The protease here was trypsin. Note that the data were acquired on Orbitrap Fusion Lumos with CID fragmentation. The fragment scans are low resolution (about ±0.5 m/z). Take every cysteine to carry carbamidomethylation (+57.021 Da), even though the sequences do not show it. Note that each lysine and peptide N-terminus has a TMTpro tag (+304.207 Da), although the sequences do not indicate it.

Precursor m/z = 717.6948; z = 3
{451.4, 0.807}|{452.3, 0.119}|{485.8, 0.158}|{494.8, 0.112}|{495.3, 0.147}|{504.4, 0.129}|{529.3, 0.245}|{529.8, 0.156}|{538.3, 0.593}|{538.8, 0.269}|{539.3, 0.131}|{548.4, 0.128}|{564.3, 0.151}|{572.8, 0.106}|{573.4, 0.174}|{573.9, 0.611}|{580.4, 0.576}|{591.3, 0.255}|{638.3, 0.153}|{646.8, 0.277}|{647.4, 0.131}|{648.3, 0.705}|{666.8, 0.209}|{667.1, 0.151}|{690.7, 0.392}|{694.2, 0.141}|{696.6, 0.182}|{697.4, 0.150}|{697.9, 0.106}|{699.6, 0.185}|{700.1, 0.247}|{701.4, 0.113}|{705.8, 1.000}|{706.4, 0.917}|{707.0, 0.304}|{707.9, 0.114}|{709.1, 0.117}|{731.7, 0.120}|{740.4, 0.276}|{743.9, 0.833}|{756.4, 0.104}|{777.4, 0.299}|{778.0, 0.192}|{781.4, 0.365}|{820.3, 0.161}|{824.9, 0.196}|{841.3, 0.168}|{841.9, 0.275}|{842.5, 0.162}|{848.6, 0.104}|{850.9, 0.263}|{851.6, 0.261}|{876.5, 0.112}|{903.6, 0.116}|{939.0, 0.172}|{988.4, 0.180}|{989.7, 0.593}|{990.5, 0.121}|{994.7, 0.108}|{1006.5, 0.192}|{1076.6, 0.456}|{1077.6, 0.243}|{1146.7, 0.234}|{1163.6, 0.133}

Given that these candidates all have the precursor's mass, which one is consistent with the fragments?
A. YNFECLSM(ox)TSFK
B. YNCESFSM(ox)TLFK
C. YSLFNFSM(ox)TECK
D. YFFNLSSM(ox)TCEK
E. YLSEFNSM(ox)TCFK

D; YFFNLSSM(ox)TCEK.

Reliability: near certain, 99%
Identified fragments: 451.4 [y1]; 580.4 [y2]; 740.4 [y3]; 841.3 [y4]; 988.4 [y5]; 538.3 [y6(2+)]; 638.3 [y8(2+)]; 876.5 [b4]; 989.7 [b5]; 1076.6 [b6]; 1163.6 [b7]; 706.4 [b9(2+)]; 850.9 [b11(2+)]; 452.3 [y1 13C]; 990.5 [b5 13C]; 1077.6 [b6 13C]